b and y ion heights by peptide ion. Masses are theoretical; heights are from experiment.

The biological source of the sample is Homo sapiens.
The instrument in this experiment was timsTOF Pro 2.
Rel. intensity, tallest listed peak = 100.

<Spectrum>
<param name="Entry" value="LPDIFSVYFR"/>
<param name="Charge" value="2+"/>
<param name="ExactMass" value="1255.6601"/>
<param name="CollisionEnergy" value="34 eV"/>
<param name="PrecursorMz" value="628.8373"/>
<mz>322.187 326.171 671.351 818.420 931.504 1046.531 1143.583</mz>
<intensity>98 100 47 90 32 87 35</intensity>
<assignment>"y2" "b3" "y5" "y6" "y7" "y8" "y9"</assignment>
</Spectrum>

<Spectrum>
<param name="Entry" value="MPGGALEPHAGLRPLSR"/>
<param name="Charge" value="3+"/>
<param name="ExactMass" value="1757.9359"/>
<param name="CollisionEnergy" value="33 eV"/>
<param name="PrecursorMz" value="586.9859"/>
<mz>229.101 286.122 399.751 472.288 552.325 616.847 628.389 656.307 673.389 708.907 737.418 753.360 765.929 798.494 814.455 869.532 961.456 1103.643</mz>
<intensity>46 47 56 20 100 7 38 22 45 50 36 17 94 29 39 33 24 16</intensity>
<assignment>"b2" "b3" "y7 2+" "y4" "y10 2+" "y11 2+" "y5" "b7" "y12 2+" "y13 2+" "y14 2+" "b8" "y15 2+" "y7" "y16 2+" "y8" "b10" "y10"</assignment>
</Spectrum>

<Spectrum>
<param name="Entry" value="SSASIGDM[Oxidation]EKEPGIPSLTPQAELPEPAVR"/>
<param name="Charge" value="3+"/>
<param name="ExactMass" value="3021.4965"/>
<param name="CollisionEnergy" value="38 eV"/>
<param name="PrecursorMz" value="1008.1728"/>
<mz>603.828 668.373 709.827 758.353 781.457 802.936 858.411 981.536 1022.446 1057.010 1206.648 1418.647</mz>
<intensity>71 61 100 76 34 33 49 27 52 66 40 49</intensity>
<assignment>"y11 2+" "y6" "b14 2+" "b15 2+" "y7" "y15 2+" "b17 2+" "y9" "b10" "b21 2+" "y11" "b14"</assignment>
</Spectrum>

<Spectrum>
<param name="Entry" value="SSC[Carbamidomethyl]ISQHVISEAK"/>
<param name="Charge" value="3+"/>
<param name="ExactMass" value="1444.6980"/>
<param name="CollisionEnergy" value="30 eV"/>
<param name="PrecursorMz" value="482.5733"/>
<mz>335.102 392.222 434.225 456.251 499.767 547.309 556.309 636.324 646.377 650.304 663.277 783.436 1012.488 1111.611</mz>
<intensity>40 17 100 45 63 47 70 48 44 48 26 41 53 26</intensity>
<assignment>"b3" "y7 2+" "y4" "y8 2+" "y9 2+" "y5" "y10 2+" "y11 2+" "y6" "b12 2+" "b6" "y7" "b9" "y10"</assignment>
</Spectrum>

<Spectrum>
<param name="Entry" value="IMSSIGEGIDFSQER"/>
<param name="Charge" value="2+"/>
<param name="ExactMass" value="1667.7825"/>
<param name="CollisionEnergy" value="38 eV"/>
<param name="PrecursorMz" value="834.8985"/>
<mz>419.196 432.220 519.252 532.280 589.301 666.321 718.344 775.365 781.348 888.450 894.432 951.453 1003.477 1080.496 1137.517 1250.601 1424.665</mz>
<intensity>52 59 47 100 19 44 55 42 20 5 67 67 63 52 99 60 61</intensity>
<assignment>"b4" "y3" "y4" "b5" "b6" "y5" "b7" "b8" "y6" "b9" "y7" "y8" "b10" "y9" "y10" "y11" "y13"</assignment>
</Spectrum>

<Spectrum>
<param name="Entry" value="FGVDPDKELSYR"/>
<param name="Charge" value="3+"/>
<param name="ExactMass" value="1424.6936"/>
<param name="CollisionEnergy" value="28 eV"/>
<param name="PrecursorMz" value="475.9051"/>
<mz>304.166 338.182 398.222 419.193 425.214 455.735 504.261 538.298 561.775 611.309 639.820 667.341 795.436 888.410 910.463 1007.516 1122.543</mz>
<intensity>13 14 17 12 26 16 100 26 17 14 34 11 12 2 13 9 10</intensity>
<assignment>"b3" "y2" "y6 2+" "b4" "y3" "y7 2+" "y8 2+" "y4" "y9 2+" "y10 2+" "y11 2+" "y5" "y6" "b8" "y7" "y8" "y9"</assignment>
</Spectrum>

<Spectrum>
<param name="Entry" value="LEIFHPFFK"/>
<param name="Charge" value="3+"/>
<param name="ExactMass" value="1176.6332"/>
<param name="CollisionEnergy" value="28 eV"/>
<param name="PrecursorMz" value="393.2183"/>
<mz>294.181 441.250 532.782 538.302 675.361 822.430 935.514</mz>
<intensity>5 24 55 100 33 39 16</intensity>
<assignment>"y2" "y3" "y8 2+" "y4" "y5" "y6" "y7"</assignment>
</Spectrum>

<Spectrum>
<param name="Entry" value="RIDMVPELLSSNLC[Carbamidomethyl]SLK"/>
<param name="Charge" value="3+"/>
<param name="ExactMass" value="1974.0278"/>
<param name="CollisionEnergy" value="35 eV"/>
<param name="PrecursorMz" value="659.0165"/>
<mz>347.229 385.219 411.213 507.260 511.271 516.260 534.299 577.816 615.328 620.344 730.395 734.387 821.419 841.424 908.451 954.508 1021.535 1134.619 1468.783</mz>
<intensity>37 48 44 48 44 38 26 37 96 58 40 41 89 68 100 86 42 27 39</intensity>
<assignment>"y3" "b3" "y7 2+" "y4" "y9 2+" "b4" "b9 2+" "b10 2+" "b5" "y5" "y13 2+" "y6" "y7" "b7" "y8" "b8" "y9" "y10" "b13"</assignment>
</Spectrum>

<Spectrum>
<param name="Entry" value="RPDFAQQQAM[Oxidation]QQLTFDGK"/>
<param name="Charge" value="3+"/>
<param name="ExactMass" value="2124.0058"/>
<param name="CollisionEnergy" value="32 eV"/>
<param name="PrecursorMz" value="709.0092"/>
<mz>319.161 369.188 404.714 422.209 466.230 468.743 486.238 516.257 521.757 542.261 567.277 577.779 587.294 595.275 641.808 659.304 680.361 705.838 715.352 723.333 779.875 808.420 843.411 936.479 961.447 971.469 989.957 1042.506 1083.514 1154.551 1189.542 1282.610</mz>
<intensity>28 27 46 45 64 36 33 32 37 54 100 39 39 38 29 38 28 10 37 89 44 31 20 26 23 20 32 15 27 29 13 30</intensity>
<assignment>"y3" "b3" "y7 2+" "b7 2+" "y4" "y8 2+" "b8 2+" "b4" "b9 2+" "y9 2+" "y5" "y10 2+" "b5" "b10 2+" "y11 2+" "b11 2+" "y6" "y12 2+" "b6" "b12 2+" "b13 2+" "y7" "b7" "y8" "b16 2+" "b8" "b17 2+" "b9" "y9" "y10" "b10" "y11"</assignment>
</Spectrum>

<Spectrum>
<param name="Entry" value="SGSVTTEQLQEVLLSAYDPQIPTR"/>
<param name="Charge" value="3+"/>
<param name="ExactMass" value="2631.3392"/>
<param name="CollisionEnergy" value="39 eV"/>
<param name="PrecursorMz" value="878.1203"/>
<mz>373.219 826.442 1060.542 1147.574 1259.611</mz>
<intensity>72 41 52 100 31</intensity>
<assignment>"y3" "y7" "y9" "y10" "b12"</assignment>
</Spectrum>

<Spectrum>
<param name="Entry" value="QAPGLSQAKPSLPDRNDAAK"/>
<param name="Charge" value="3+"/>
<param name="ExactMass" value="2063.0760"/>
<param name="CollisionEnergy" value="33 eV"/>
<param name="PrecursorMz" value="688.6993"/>
<mz>554.293 592.307 656.354 682.352 691.873 755.902 799.418 884.471 886.438 888.455 923.974 932.997 999.522 1183.607</mz>
<intensity>100 81 88 36 43 58 56 54 37 42 19 79 26 54</intensity>
<assignment>"b6" "y11 2+" "y12 2+" "b7" "y13 2+" "y14 2+" "y15 2+" "y17 2+" "y8" "b17 2+" "b18 2+" "y18 2+" "y9" "y11"</assignment>
</Spectrum>

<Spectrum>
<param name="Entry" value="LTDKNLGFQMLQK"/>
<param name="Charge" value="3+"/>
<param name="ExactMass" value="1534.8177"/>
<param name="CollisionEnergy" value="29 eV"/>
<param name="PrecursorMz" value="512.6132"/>
<mz>275.171 371.708 388.255 519.296 572.304 631.334 647.354 661.350 685.388 711.874 742.409 794.423 851.444 889.478 964.528 1078.571 1148.577</mz>
<intensity>47 75 49 71 62 77 27 60 56 100 40 43 66 8 50 98 75</intensity>
<assignment>"y2" "b7 2+" "y3" "y4" "b5" "b11 2+" "y5" "y11 2+" "b6" "y12 2+" "b7" "y6" "y7" "b8" "y8" "y9" "b10"</assignment>
</Spectrum>